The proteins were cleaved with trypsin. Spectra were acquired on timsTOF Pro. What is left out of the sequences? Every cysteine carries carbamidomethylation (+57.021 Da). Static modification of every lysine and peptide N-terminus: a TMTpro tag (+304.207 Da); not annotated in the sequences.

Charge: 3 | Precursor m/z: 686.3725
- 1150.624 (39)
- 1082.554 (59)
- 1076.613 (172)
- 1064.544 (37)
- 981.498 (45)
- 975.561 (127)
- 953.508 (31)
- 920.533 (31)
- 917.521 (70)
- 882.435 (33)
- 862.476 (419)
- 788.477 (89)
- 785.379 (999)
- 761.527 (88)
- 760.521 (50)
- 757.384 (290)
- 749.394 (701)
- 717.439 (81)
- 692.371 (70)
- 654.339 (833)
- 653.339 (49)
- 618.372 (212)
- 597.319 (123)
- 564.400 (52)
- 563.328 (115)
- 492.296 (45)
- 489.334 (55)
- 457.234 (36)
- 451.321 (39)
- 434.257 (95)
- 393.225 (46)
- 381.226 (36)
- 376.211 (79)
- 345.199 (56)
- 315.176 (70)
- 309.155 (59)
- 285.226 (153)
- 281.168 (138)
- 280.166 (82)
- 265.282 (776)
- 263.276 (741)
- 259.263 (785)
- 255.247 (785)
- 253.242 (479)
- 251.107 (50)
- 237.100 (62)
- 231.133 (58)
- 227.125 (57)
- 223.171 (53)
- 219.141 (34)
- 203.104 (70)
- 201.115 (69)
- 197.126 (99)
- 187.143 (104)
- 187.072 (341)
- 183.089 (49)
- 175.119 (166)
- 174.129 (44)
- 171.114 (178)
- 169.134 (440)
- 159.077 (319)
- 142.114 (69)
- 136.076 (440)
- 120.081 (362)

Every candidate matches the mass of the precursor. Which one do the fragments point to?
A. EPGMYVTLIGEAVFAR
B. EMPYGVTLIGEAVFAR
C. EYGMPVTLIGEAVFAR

C; EYGMPVTLIGEAVFAR.

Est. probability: 99%
What each peak is: 120.081: imm. F; 136.076: imm. Y; 175.119: y1; 393.225: y3; 434.257: b1; 492.296: y4; 563.328: y5; 597.319: b2; 654.339: b3; 692.371: y6; 749.394: y7; 757.384: a4; 785.379: b4; 862.476: y8; 882.435: b5; 953.508: a6; 975.561: y9; 981.498: b6; 1064.544: b7-H2O; 1076.613: y10; 1082.554: b7